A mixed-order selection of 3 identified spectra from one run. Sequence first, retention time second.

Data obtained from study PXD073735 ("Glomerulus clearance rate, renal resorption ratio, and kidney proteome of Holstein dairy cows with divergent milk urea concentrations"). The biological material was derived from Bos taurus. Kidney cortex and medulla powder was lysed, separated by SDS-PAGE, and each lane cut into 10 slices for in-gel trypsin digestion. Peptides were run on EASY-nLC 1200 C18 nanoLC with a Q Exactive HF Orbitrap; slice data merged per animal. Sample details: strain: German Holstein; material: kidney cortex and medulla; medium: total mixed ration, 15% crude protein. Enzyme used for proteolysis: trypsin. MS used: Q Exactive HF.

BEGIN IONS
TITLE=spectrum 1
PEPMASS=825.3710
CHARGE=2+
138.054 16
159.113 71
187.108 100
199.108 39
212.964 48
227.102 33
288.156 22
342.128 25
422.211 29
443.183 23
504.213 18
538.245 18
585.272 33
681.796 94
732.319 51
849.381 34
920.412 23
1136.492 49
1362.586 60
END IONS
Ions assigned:
y3 +C[Propionamide]TK: 422.211
y4 +Y: 585.272
y6 +TY: 849.381
y7 +A: 920.412
y9 +DT: 1136.492
y11 +PE: 1362.586
y11++: 681.796
y12++ +T: 732.319
b2 +SV: 187.108
b3 +T: 288.156
a2: 159.113
internal TP: 199.108
internal PE: 227.102
internal PED: 342.128
Peptide call: SVTPEDTATYYC[Propionamide]TK (confidence 99%)
tR = 41.8 min

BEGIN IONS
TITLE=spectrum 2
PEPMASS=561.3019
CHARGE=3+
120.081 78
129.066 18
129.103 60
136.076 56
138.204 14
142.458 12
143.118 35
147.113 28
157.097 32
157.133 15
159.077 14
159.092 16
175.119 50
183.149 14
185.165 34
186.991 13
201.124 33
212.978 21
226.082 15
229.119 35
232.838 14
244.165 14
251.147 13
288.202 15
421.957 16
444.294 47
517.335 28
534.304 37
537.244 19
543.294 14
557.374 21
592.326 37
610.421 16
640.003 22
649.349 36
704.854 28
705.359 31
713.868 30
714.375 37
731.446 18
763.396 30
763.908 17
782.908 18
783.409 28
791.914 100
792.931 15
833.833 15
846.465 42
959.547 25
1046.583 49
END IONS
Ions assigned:
y1 +R: 175.119
y2 +L: 288.202
y4 +GV: 444.294
y5 +L: 557.374
y7 +SS: 731.446
y8 +D: 846.465
y9 +I: 959.547
y10 +S: 1046.583
y11++ +H: 592.326
y13++ +GG: 649.349
y14++ +E: 713.868
y15++ +V: 763.396
y16++ +G: 791.914
b2 +VG: 157.097
y14-H2O++: 704.854
y14-NH3++: 705.359
y16-H2O++: 782.908
y16-NH3++: 783.409
a2: 129.103
internal SI: 201.124
internal VE: 229.119
y14++ isotope: 714.375
Peptide call: VGVEGGHSIDSSLGVLR (confidence 99%)
tR = 60.0 min

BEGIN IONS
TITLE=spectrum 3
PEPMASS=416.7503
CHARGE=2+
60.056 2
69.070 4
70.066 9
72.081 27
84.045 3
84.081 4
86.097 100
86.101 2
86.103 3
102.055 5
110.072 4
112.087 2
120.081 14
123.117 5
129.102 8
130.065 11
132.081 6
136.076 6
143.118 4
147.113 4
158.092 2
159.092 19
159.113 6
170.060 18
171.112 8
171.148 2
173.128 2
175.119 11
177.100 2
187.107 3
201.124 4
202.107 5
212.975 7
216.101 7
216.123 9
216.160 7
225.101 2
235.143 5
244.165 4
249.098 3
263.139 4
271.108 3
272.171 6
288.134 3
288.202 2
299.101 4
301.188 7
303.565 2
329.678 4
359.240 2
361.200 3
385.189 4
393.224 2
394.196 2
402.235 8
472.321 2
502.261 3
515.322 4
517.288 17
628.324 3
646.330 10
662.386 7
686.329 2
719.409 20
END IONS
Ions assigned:
y1 +K: 147.113
y2 +P: 244.165
y3 +G: 301.188
y4 +T: 402.235
y5 +I: 515.322
y6 +F: 662.386
y7 +G: 719.409
b2 +IG: 171.112
y1-H2O: 129.102
a2: 143.118
imm(P): 70.066
imm(K-NH3): 84.081
imm(L/I): 86.097
imm(F): 120.081
Peptide call: IGFITGPK (confidence 99%)
tR = 52.4 min